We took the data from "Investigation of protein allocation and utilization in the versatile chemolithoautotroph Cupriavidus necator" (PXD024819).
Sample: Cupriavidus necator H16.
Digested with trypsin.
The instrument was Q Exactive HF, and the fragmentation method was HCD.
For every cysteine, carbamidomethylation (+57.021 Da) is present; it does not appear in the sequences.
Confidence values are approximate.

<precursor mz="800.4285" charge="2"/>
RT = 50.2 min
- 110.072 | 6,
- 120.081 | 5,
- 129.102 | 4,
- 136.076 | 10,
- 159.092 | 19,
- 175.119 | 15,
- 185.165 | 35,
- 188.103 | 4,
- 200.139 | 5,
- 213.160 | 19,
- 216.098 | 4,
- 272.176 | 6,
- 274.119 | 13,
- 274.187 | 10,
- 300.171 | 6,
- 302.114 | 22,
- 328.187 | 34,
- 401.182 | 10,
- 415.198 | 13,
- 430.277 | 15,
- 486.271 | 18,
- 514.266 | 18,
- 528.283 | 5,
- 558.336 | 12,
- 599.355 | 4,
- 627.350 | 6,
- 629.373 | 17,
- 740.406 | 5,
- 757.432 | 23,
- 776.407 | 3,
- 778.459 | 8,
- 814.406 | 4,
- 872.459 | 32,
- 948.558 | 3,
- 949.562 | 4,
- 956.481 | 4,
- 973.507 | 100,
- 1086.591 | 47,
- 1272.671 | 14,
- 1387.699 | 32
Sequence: IVDWLTDQAQGVVR, firm
Calculated monoisotopic mass: 1598.8417 Da
Cleavages seen: 11 of 13
Taxon: Cupriavidus necator
Precursor neutral mass: 1598.842 Da
Residues whose order the peaks leave open: I1-V2, G11-V12
Marked peaks:
159.092 → immonium W
175.119 → y1+
185.165 → a2+
213.160 → b2+
272.176 → int(WL-CO)
274.119 → int(DW-CO)
274.187 → y2+
300.171 → int(WL)
302.114 → int(DW)
328.187 → b3+
401.182 → int(VDW)
415.198 → int(DWL)
430.277 → y4+
486.271 → a4+
514.266 → b4+
558.336 → y5+
599.355 → a5+
627.350 → b5+
629.373 → y6+
740.406 → y7-NH3+
757.432 → y7+
872.459 → y8+
956.481 → y9-NH3+
973.507 → y9+
1086.591 → y10+
1272.671 → y11+
1387.699 → y12+